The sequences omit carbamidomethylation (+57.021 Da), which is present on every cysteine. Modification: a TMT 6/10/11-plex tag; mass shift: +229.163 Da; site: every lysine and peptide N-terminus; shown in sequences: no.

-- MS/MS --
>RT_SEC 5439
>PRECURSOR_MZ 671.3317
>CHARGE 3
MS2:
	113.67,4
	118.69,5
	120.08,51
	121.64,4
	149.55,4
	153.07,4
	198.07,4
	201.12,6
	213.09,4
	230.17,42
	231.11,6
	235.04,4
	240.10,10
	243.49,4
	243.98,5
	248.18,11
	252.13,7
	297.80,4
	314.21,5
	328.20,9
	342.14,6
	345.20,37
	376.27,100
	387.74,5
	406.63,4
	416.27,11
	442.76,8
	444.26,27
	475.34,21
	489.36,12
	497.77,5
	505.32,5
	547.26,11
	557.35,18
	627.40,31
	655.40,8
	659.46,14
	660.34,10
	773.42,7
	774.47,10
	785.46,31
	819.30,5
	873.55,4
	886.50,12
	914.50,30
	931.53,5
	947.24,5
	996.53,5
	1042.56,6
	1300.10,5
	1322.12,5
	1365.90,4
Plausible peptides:
- DVLDIEQFS(+79.97)T(+79.97)VK (very strong, 99%)
Modifications: phosphorylation on S9 and phosphorylation on T10
Calculated mass: 2010.9722 Da
Bonds covered: 8 of 11
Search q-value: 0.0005
Precursor neutral mass: 2010.973 Da
Interpreted peaks:
* 376.27 = y1
* 475.34 = y2
* 345.20 = b1
* 444.26 = b2
* 557.35 = b3
* 785.46 = b5
* 914.50 = b6
* 1042.56 = b7
* 416.27 = a2
* 886.50 = a6
* 120.08 = Imm-F
* 230.17 = cleaved tag

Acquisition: The sample derives from Homo sapiens. Sample conditions: strain: HuCCT1; material: biliary tract cancer cells; extract: IMAC phosphopeptide enrichment. The digesting enzyme was trypsin. Spectra were acquired on Q Exactive.